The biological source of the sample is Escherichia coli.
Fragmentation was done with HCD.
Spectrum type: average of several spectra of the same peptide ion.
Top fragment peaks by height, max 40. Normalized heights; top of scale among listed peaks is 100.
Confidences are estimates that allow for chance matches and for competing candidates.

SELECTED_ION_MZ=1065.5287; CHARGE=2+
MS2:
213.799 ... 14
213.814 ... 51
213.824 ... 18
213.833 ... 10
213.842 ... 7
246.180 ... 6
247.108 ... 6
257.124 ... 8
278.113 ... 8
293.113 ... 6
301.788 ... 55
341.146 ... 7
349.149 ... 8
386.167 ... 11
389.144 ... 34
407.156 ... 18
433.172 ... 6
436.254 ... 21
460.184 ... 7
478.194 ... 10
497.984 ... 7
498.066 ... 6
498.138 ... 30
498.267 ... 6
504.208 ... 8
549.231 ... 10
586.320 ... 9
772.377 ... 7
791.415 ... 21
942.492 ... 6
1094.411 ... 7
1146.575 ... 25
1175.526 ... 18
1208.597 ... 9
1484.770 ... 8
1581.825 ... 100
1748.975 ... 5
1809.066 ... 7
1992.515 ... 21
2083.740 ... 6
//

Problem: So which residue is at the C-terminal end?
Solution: The residue is lysine (K).

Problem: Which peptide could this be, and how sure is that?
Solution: EYNAAPPLQGFGIS(fo)APDQVK, 0.99

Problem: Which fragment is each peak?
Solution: 1581.825 y15, 389.144 b3-18, 1146.575 y11, 436.254 internal-PPLQ, 791.415 y15^2, 407.156 b3, 549.231 b5, 478.194 b4, 586.320 y5, 1484.770 y14, 278.113 internal-YN, 349.149 internal-YNA, 257.124 internal-NAA, 341.146 internal-PDQ, 460.184 b4-18, 772.377 y7, 246.180 y2, 293.113 b2, 942.492 y9

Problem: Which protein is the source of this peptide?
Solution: Tryptophan synthase alpha chain (trpA, P0A877), residues 202 to 221.

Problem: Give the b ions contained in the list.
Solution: b2, b3, b4 and b5.